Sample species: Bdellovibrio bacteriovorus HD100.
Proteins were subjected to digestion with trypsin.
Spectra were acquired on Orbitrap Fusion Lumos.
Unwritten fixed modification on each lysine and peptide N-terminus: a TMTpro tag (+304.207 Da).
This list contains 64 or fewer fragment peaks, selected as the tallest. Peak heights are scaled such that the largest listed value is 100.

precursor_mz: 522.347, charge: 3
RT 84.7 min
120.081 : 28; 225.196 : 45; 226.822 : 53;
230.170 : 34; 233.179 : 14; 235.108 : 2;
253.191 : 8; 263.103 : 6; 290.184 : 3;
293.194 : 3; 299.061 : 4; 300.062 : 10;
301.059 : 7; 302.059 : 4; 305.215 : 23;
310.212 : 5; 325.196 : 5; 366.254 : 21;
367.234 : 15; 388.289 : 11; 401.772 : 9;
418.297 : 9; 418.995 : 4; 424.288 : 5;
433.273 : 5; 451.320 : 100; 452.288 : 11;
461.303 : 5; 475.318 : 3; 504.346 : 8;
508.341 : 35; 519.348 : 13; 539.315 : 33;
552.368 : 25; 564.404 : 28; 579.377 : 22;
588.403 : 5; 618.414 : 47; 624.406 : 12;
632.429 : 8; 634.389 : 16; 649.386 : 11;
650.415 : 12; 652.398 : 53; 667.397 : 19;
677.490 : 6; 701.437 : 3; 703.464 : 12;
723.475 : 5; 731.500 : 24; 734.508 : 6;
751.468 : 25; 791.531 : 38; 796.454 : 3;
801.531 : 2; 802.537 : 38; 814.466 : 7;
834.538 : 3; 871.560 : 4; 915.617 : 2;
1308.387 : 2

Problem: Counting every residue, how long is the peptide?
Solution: The peptide is 10 residues long.

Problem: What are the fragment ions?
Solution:
451.320: y1
618.414: b3
802.537: b5
508.341: y2
731.500: b4
305.215: tag ion
579.377: y3
519.348: b2
650.415: y4
418.297: b1
834.538: y6
915.617: b6

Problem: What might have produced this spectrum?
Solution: LTVIALAAGK (high)

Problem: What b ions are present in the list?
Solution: b1, b2, b3, b4, b5 and b6.

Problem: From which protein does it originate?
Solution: Bifunctional protein GlmU (glmU, A0A150WVC0), residues 9 to 18.

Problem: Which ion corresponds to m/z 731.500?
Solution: m/z 731.500 represents b4, namely the first 4 residues (LTVI), charge 1+.

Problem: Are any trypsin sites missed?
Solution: Zero missed sites.